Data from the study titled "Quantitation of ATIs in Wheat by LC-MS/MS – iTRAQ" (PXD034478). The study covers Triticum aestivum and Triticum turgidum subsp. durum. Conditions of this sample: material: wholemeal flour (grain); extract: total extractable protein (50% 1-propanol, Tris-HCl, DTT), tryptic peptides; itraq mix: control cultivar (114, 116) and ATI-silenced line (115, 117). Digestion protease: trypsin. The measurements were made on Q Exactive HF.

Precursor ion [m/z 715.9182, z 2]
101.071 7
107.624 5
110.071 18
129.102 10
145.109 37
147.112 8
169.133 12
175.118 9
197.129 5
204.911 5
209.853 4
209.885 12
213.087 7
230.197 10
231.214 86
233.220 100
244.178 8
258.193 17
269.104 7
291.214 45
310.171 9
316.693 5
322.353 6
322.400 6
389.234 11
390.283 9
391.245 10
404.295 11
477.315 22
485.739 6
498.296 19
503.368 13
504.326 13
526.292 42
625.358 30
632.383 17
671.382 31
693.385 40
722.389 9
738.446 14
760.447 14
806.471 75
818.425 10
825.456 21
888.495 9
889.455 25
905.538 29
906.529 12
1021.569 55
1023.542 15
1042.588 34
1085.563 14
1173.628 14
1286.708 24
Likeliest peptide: (itraq4)-LMHVISESVK(itraq4) - 99%
Modified residues: an iTRAQ 4-plex tag on the N-terminus and an iTRAQ 4-plex tag on K10
Bonds covered: 8 of 9
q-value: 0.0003
Residues the ladder does not order: S6-E7
Peak assignments:
101.071 7 n/a
107.624 5 n/a
110.071 18 imm(H)
129.102 10 n/a
145.109 37 cleaved tag
147.112 8 n/a
169.133 12 n/a
175.118 9 n/a
197.129 5 n/a
204.911 5 n/a
209.853 4 n/a
209.885 12 n/a
213.087 7 n/a
230.197 10 a1
231.214 86 n/a
233.220 100 n/a
244.178 8 n/a
258.193 17 b1
269.104 7 int. MH
291.214 45 y1
310.171 9 n/a
316.693 5 n/a
322.353 6 n/a
322.400 6 n/a
389.234 11 b2
390.283 9 y2
391.245 10 n/a
404.295 11 n/a
477.315 22 y3
485.739 6 n/a
498.296 19 a3
503.368 13 n/a
504.326 13 n/a
526.292 42 b3
625.358 30 b4
632.383 17 n/a
671.382 31 n/a
693.385 40 y5
722.389 9 n/a
738.446 14 b5
760.447 14 n/a
806.471 75 y6
818.425 10 n/a
825.456 21 n/a
888.495 9 n/a
889.455 25 n/a
905.538 29 y7
906.529 12 n/a
1021.569 55 n/a
1023.542 15 b8-H2O
1042.588 34 y8
1085.563 14 n/a
1173.628 14 y9
1286.708 24 n/a